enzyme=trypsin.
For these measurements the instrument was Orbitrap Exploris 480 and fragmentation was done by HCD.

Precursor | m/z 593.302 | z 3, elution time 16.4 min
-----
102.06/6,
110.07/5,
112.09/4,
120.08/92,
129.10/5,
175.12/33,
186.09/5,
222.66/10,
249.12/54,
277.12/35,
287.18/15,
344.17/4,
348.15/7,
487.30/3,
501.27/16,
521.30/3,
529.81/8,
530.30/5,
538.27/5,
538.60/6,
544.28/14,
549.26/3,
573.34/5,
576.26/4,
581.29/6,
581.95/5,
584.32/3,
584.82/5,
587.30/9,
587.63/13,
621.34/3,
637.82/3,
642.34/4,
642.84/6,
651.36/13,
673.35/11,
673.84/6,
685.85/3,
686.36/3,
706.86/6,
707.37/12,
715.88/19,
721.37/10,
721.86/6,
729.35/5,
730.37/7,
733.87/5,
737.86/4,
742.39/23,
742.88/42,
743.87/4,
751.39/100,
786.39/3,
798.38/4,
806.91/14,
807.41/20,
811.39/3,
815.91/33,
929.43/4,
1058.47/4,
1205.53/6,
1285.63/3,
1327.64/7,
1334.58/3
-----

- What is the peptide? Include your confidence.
    FEAENETRLDEIRR 99%

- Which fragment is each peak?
  y12^2 (751.39); imm F (120.08); a2 (249.12); y12-NH3^2 (742.88); b2 (277.12); y1 (175.12); y13^2 (815.91); y12-H2O^2 (742.39); y13-NH3^2 (807.41); y11^2 (715.88); y12^3 (501.27); y4^2 (287.18); y13-H2O^2 (806.91); y13^3 (544.28); precursor-NH3^3 (587.63); y10^2 (651.36); y11-NH3^2 (707.37); y3^2 (222.66); precursor-H2O^3 (587.30); y8^2 (529.81); b3 (348.15); y10-NH3^2 (642.84); imm E (102.06); b10 (1205.53); y11-H2O^2 (706.86); y4 (573.34); y10-H2O^2 (642.34); imm R-NH3 (112.09); y8-NH3^2 (521.30); b11 (1334.58)